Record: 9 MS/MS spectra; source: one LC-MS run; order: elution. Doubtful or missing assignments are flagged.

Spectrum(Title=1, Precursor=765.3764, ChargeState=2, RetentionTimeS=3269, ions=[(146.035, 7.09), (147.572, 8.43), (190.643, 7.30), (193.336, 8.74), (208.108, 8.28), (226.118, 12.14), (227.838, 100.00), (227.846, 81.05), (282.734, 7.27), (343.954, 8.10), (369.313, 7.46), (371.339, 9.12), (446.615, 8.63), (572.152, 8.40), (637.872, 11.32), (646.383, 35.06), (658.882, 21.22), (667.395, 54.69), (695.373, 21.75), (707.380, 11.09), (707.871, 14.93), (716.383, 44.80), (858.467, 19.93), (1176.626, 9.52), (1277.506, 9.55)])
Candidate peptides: not identified

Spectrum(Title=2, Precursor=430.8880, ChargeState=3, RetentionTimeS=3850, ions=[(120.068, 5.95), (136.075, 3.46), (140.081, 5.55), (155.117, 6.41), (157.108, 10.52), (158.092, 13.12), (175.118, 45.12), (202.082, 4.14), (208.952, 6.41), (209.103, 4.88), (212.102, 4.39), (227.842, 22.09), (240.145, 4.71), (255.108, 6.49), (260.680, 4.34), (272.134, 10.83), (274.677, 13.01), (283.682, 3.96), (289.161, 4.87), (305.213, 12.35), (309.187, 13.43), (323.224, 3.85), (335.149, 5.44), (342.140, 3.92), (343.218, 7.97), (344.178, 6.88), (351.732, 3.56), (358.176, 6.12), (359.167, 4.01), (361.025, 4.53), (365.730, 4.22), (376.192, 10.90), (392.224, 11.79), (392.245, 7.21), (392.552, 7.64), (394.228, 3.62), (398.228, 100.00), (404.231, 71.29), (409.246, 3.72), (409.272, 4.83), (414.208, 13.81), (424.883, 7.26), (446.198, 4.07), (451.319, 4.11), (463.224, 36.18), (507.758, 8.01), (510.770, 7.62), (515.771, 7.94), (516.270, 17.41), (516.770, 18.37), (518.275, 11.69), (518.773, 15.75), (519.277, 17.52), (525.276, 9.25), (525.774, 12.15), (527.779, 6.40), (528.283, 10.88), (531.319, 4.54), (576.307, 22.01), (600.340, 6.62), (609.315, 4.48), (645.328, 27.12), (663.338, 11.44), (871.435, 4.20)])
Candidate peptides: {"[+304.2071]-SRS[+79.9663]LSSNR": "99%"}
Assigned peaks:
157.108,y1-18
158.092,y1-17
175.118,y1
202.082,int. SN
272.134,y2-17
274.677,b2(2+)
289.161,y2
305.213,tag ion
309.187,b3-98(2+)
358.176,b3(2+)
359.167,y3-17
365.730,b4-98(2+)
376.192,y3
392.245,b1
398.228,precursor-98(3+)
409.246,b5-98(2+)
424.883,precursor-18(3+)
446.198,y4-17
463.224,y4
531.319,b2-17
576.307,y5
645.328,y6-98

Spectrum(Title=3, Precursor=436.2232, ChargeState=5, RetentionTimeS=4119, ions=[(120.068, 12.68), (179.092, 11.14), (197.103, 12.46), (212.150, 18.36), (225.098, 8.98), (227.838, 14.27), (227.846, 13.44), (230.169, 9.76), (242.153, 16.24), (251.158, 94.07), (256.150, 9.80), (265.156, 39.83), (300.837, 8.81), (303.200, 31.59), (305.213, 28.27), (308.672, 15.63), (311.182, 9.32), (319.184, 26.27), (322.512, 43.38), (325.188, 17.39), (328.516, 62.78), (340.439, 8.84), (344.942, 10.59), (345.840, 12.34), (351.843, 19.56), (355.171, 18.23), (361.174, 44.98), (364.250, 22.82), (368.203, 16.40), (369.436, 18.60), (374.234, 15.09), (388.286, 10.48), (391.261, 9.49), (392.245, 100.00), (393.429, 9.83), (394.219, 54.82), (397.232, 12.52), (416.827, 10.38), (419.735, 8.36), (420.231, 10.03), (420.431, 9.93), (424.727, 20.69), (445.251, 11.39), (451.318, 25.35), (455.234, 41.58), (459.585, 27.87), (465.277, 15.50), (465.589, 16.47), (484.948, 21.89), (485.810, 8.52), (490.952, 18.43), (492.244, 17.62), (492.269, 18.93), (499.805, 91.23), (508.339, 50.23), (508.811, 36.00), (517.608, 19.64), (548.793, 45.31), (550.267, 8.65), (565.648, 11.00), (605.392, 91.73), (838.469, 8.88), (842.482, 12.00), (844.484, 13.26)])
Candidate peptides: {"[+304.2071]-SHSAGRT[+79.9663]PGRT[+79.9663]PGK[+304.2071]": "95%"}
Assigned peaks:
256.150,b2-18(2+)
265.156,b2(2+)
300.837,b6(3+)
303.200,y3(2+)
305.213,tag ion
308.672,b3(2+)
311.182,int. PGR
361.174,b7(3+)
364.250,a1
392.245,b1
451.318,y1
492.269,b7-98(2+)
499.805,y7-98(2+)
508.339,y2
548.793,y7(2+)
550.267,y12(3+)
605.392,y3

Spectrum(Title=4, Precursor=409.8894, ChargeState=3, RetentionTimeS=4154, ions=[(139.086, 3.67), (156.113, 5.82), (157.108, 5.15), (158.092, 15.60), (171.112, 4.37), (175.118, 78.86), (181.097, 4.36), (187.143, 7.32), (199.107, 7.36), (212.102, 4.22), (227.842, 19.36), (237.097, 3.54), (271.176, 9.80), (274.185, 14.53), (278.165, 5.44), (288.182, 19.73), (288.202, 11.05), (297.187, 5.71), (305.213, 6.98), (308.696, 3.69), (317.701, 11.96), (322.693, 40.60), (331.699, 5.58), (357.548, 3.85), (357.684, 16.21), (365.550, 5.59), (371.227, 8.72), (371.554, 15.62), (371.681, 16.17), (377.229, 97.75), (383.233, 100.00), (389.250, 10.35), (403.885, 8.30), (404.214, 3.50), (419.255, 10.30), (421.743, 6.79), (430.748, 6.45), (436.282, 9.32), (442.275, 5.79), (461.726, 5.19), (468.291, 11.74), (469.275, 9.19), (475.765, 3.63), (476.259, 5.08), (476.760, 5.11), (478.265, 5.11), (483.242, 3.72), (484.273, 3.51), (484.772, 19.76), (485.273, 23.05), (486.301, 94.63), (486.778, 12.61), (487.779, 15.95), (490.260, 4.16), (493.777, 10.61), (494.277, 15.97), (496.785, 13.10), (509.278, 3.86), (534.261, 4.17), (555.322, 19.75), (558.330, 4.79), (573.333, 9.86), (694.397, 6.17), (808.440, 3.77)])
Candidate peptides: {"[+304.2071]-NRS[+79.9663]PTIR": "95%"}
Assigned peaks:
157.108,y1-18
158.092,y1-17
171.112,int. PT-28
175.118,y1
181.097,int. PT-18
199.107,int. PT
271.176,y2-17
278.165,y5-98(2+)
288.182,b2(2+)
288.202,y2
305.213,tag ion
322.693,b3-98(2+)
371.681,b3(2+)
377.229,precursor-98(3+)
389.250,y3
403.885,precursor-18(3+)
404.214,precursor-17(3+)
419.255,b1
421.743,b5-98(2+)
461.726,b5-18(2+)
468.291,y4-18
469.275,y4-17
486.301,y4
555.322,y5-98
558.330,b2-17

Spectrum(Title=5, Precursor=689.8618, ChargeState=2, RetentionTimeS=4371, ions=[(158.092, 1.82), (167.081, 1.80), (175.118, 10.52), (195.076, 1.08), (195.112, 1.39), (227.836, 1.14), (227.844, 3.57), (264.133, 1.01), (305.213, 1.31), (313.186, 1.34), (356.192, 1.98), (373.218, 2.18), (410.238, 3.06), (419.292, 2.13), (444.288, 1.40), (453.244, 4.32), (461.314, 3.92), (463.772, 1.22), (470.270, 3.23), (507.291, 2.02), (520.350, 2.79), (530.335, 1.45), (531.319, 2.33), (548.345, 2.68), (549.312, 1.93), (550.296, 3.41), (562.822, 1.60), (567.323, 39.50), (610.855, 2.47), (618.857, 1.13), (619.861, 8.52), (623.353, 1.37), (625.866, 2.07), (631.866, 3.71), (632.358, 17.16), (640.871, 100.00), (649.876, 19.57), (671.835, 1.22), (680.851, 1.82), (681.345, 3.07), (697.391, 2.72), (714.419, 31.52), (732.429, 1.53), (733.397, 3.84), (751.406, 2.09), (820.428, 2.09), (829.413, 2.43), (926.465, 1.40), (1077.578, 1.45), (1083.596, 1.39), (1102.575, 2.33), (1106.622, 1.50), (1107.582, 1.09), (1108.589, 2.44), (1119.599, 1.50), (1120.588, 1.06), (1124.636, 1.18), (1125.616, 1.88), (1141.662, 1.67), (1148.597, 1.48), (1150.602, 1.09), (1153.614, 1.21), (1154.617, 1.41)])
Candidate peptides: {"[+304.2071]-RSPS[+79.9663]PPPTR": "98%"}
Assigned peaks:
158.092,y1-17
175.118,y1
195.112,int. PP
305.213,tag ion
356.192,y3-17
373.218,y3
453.244,y4-17
461.314,b1
470.270,y4
520.350,a2
530.335,b2-18
531.319,b2-17
548.345,b2
549.312,y5-18
550.296,y5-17
567.323,y5
640.871,precursor-98(2+)
680.851,precursor-18(2+)
681.345,precursor-17(2+)
714.419,b4-98
733.397,y7-98
820.428,y8-98
1106.622,b8-98

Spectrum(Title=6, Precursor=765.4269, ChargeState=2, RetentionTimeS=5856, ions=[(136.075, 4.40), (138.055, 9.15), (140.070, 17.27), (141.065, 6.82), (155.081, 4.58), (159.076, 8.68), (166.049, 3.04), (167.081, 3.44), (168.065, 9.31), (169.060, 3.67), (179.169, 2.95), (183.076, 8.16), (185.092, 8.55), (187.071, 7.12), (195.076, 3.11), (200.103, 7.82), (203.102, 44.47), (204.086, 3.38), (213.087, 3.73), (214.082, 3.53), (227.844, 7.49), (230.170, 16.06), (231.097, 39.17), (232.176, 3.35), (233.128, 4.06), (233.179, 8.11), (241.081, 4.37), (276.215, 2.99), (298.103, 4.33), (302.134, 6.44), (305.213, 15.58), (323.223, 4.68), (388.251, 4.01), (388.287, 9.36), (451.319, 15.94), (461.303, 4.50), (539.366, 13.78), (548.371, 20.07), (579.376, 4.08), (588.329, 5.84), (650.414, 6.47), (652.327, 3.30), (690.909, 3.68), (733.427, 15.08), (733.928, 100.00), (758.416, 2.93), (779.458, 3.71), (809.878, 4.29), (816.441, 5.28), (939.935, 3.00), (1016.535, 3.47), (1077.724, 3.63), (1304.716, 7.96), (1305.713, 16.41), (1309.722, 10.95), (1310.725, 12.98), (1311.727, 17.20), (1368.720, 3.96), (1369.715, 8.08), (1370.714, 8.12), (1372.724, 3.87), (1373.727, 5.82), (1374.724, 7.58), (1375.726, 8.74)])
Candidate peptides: {"[+304.2071]-M[+15.9949]AEVEAQK[+304.2071]": "90%"}
Assigned peaks:
305.213,tag ion
451.319,y1
579.376,y2
588.329,b3-64
650.414,y3
652.327,b3
733.427,precursor-64(2+)
779.458,y4
816.441,b5-64

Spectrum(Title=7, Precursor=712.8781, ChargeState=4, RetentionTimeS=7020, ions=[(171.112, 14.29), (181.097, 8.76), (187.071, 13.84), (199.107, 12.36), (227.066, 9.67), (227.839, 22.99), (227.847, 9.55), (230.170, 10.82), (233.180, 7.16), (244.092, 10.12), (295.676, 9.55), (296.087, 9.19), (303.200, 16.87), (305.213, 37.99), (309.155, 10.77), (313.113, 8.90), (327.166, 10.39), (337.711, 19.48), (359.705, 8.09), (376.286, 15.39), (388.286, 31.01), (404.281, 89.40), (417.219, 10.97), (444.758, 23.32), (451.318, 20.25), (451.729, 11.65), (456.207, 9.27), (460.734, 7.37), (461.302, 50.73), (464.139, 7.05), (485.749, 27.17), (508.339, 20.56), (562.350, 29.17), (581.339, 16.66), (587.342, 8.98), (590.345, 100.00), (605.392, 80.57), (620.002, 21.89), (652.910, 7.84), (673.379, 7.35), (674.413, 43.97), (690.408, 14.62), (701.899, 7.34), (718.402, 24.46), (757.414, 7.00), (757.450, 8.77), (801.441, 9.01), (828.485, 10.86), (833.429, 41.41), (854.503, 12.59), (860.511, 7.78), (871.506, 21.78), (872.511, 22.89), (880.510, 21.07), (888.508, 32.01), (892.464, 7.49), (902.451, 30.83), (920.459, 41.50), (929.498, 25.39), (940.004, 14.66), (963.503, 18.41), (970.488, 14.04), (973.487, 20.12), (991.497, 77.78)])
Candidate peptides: {"[+304.2071]-VGEQDSAPTQEK[+304.2071]PTS[+79.9663]PGK[+304.2071]": "99%"}
Assigned peaks:
171.112,int. PT-28
181.097,int. PT-18
187.071,int. GE
199.107,int. PT
244.092,int. QD
303.200,y3(2+)
305.213,tag ion
309.155,int. PTQ-18
327.166,int. PTQ
337.711,y4-98(2+)
376.286,a1
404.281,b1
451.318,y1
456.207,int. PTQE
461.302,b2
485.749,y6(2+)
508.339,y2
562.350,a3
590.345,b3
605.392,y3
620.002,y11(3+)
652.910,y7-98(2+)
674.413,y4-98
690.408,a4
701.899,y7(2+)
718.402,b4
757.414,y8-18(2+)
833.429,b5
872.511,y6-98
880.510,y11-98(2+)
888.508,int. PTQEK[+304.2071]
892.464,a6
902.451,b6-18
920.459,b6
929.498,y11(2+)
940.004,b12(2+)
963.503,a7
970.488,y6
973.487,b7-18
991.497,b7

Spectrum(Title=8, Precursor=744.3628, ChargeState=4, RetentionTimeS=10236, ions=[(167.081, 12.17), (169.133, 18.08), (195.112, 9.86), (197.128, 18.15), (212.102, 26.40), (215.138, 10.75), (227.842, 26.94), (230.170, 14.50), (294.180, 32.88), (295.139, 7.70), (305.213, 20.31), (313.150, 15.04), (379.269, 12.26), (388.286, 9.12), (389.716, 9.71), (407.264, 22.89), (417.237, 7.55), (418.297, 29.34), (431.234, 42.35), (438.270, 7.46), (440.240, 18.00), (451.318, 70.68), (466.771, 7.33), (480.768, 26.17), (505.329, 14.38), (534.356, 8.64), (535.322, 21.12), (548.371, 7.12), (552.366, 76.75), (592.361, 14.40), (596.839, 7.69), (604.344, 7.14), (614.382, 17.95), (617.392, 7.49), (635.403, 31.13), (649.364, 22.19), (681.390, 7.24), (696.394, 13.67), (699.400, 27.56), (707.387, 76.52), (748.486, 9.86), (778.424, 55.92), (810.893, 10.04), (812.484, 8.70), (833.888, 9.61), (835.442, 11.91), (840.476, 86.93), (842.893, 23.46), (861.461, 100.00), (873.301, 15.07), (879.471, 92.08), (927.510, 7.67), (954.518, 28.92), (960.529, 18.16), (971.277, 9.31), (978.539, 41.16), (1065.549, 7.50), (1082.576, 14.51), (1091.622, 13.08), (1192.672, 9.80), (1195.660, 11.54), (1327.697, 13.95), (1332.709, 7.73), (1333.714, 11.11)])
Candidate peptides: {"[+304.2071]-LSSDATVLTPNTES[+79.9663]SC[+57.0215]DLM[+15.9949]TK[+304.2071]": "40%", "[+304.2071]-LSSDATVLTPNTESS[+79.9663]C[+57.0215]DLM[+15.9949]TK[+304.2071]": "35%", "[+304.2071]-LSSDATVLTPNT[+79.9663]ESSC[+57.0215]DLM[+15.9949]TK[+304.2071]": "25%"}
Assigned peaks for the first candidate:
197.128,int. LT-18
212.102,int. PN
215.138,int. LT
295.139,int. TPN-18
305.213,tag ion
313.150,int. TPN
418.297,b1
451.318,y1
505.329,b2
534.356,y2-18
552.366,y2
592.361,b3
635.403,y3-64
681.390,y3-18
699.400,y3
707.387,b4
748.486,y4-64
778.424,b5
812.484,y4
842.893,y12-98(2+)
861.461,b6-18
879.471,b6
927.510,y5
960.529,b7-18
978.539,b7
1091.622,b8
1192.672,b9

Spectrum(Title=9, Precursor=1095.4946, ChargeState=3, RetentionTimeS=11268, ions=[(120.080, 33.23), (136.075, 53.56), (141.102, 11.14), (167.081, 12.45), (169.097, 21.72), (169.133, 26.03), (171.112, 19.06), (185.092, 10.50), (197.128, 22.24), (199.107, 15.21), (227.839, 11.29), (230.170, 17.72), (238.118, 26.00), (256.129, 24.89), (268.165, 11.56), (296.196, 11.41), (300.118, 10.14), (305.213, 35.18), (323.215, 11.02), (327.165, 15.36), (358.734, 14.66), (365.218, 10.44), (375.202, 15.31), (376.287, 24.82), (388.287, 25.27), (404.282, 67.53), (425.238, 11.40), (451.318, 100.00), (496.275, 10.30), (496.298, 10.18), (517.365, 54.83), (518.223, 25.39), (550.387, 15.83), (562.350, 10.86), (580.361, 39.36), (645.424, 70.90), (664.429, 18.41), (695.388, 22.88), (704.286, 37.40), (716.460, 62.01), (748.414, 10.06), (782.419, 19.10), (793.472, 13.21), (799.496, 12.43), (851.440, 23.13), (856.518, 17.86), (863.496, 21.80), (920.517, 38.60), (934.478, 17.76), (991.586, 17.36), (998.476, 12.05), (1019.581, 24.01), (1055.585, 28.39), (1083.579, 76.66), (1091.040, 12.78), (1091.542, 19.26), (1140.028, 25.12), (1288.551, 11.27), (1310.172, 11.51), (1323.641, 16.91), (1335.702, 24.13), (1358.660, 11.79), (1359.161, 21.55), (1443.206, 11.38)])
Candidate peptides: {"[+304.2071]-VLQAM[+15.9949]GYPTGFDADIEC[+57.0215]M[+15.9949]S[+79.9663]SDEK[+304.2071]": "95%"}
Assigned peaks:
120.080,Imm-F
136.075,Imm-Y
171.112,int. PT-28
199.107,int. PT
238.118,int. PTG-18
256.129,int. PTG
305.213,tag ion
376.287,a1
404.282,b1
451.318,y1
517.365,b2
518.223,int. PTGFD
562.350,y2-18
580.361,y2
645.424,b3
695.388,y3
716.460,b4
782.419,y4
799.496,b5-64
851.440,y5-98
856.518,b6-64
863.496,b5
920.517,b6
998.476,y6-98
1019.581,b7-64
1055.585,a7
1083.579,b7

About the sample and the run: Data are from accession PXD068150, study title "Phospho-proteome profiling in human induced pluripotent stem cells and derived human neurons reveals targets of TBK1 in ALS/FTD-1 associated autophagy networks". Sample origin: Homo sapiens. Experimental condition: method: TMTpro 18-plex, Orbitrap HCD MS2. The digesting enzyme was trypsin. Method used for fragmentation: HCD.